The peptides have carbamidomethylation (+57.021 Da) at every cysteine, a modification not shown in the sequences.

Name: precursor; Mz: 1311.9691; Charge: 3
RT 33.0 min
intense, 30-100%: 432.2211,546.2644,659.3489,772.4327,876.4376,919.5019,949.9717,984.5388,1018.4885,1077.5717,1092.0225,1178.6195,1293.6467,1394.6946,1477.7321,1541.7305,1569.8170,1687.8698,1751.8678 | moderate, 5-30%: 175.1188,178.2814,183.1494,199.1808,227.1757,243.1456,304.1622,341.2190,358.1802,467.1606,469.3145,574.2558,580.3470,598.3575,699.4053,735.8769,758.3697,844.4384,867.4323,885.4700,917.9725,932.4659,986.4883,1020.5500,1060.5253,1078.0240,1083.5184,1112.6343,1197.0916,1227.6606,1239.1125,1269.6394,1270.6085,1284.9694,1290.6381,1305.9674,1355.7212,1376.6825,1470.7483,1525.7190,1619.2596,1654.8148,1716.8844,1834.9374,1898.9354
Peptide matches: {"LINKETGEVKDQDVFM[Oxidation]GDFPIM[Oxidation]TDTGTFIINGAER": "firm, 99%"}
Elemental formula: C171H269N43O59S2
Calculated mass: 3932.8812 Da
Precursor mass error: +1.1 ppm
Intensity explained: 90%
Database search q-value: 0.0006
Neutral mass: 3932.885 Da
Order not shown by the fragments: G7-E8, G17-D18, G32-A33
Matched peaks: {"1751.8678": "y16", "1394.6946": "y13", "876.4376": "y16^2", "1178.6195": "y11", "546.2644": "y5", "659.3489": "y6", "1541.7305": "y14", "1077.5717": "y10", "1018.4885": "b18^2", "1293.6467": "y12", "949.9717": "y17^2", "1687.8698": "y16-CH4SO", "1092.0225": "b19^2", "919.5019": "y8", "1477.7321": "y14-CH4SO", "984.5388": "b9", "772.4327": "y7", "432.2211": "y4", "1569.8170": "b14", "598.3575": "b5", "1290.6381": "prec-CH4SO^3", "243.1456": "int NK", "844.4384": "y16-CH4SO^2", "199.1808": "a2", "1470.7483": "b13", "867.4323": "y16-H2O^2", "1020.5500": "y9", "885.4700": "b8", "1898.9354": "y17", "1227.6606": "b11", "1197.0916": "b21^2", "358.1802": "int PIM[Oxidation]", "1654.8148": "y15", "175.1188": "y1", "699.4053": "b6", "1716.8844": "b15", "467.1606": "int FM[Oxidation]GD", "1083.5184": "b19-NH3^2", "1112.6343": "b10", "574.2558": "int PIM[Oxidation]TD", "227.1757": "b2", "1355.7212": "b12", "341.2190": "b3", "580.3470": "b5-H2O", "469.3145": "b4", "917.9725": "y17-CH4SO^2", "735.8769": "b13^2", "1834.9374": "y17-CH4SO", "304.1622": "y2", "1305.9674": "prec-H2O^3", "1376.6825": "y13-H2O", "932.4659": "b16^2", "1270.6085": "b22^2"}

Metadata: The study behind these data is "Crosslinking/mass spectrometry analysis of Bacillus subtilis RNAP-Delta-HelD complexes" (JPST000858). Recorded for this sample: organism: Bacillus subtilis; material: purified RNA polymerase complex; genotype: RNAP from helD and rpoE (delta) deletion strain; treatment: delta and HelD added; extract: SEC-enriched crosslinked peptides; fraction: SEC fraction 5. The peptides result from digestion with trypsin. The measurements were made on Orbitrap Fusion Lumos.